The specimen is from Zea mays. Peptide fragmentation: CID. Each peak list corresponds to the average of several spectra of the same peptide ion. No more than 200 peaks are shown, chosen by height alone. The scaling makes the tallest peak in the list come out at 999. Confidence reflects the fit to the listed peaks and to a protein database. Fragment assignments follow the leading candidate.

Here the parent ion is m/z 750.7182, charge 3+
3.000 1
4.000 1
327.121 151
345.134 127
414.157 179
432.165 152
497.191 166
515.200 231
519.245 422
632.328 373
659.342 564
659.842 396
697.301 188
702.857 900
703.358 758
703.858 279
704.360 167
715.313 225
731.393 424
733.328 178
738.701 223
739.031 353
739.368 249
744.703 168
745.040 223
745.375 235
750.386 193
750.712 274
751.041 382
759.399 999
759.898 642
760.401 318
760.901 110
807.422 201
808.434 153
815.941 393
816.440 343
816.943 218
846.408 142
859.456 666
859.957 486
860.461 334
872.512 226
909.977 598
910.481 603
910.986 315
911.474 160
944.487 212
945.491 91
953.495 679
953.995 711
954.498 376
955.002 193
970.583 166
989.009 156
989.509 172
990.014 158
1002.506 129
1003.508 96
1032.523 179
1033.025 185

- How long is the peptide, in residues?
  A total of 21 residues.

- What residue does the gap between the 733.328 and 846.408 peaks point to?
  With a residue mass of 113.084, leucine or isoleucine (L/I) matches the gap of 113.080.

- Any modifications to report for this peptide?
  Negative.

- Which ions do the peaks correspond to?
  807.42 (y7), 944.49 (y8), 659.34 (y11^2+), 702.86 (y12^2+), 759.40 (y13^2+), 815.94 (y14^2+), 859.46 (y15^2+), 909.98 (y16^2+), 953.50 (y17^2+), 989.01 (y18^2+), 1032.52 (y19^2+), 345.13 (b4), 432.17 (b5), 733.33 (b8), 846.41 (b9), 327.12 (b4-H2O), 414.16 (b5-H2O), 515.20 (b6-H2O), 715.31 (b8-H2O), 744.70 (precursor-H2O^3+), 750.71 (precursor^3+), 659.84 (y11^2+ isotope), 703.36 (y12^2+ isotope), 703.86 (y12^2+ 2nd isotope), 704.36 (y12^2+ 3rd isotope), 745.04 (precursor-H2O^3+ isotope), 745.38 (precursor-H2O^3+ 2nd isotope), 751.04 (precursor^3+ isotope), 759.90 (y13^2+ isotope), 760.40 (y13^2+ 2nd isotope), 760.90 (y13^2+ 3rd isotope), 808.43 (y7 isotope), 816.44 (y14^2+ isotope), 816.94 (y14^2+ 2nd isotope), 859.96 (y15^2+ isotope), 860.46 (y15^2+ 2nd isotope), 910.48 (y16^2+ isotope), 910.99 (y16^2+ 2nd isotope), 911.47 (y16^2+ 3rd isotope), 945.49 (y8 isotope), 954.00 (y17^2+ isotope), 954.50 (y17^2+ 2nd isotope), 955.00 (y17^2+ 3rd isotope), 989.51 (y18^2+ isotope), 990.01 (y18^2+ 2nd isotope), 1033.03 (y19^2+ isotope)

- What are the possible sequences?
  ADSASTSLLSPYLHFGELSVR
P(correct): 99%
Alternatives: none close

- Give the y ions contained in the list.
  y7, y8, y11, y12, y13, y14, y15, y16, y17, y18 and y19.

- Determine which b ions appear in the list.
  b4, b5, b8 and b9.

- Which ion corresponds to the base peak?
  What appears at m/z 759.399 is y13^2+, namely the last 13 residues (LSPYLHFGELSVR), charge 2+.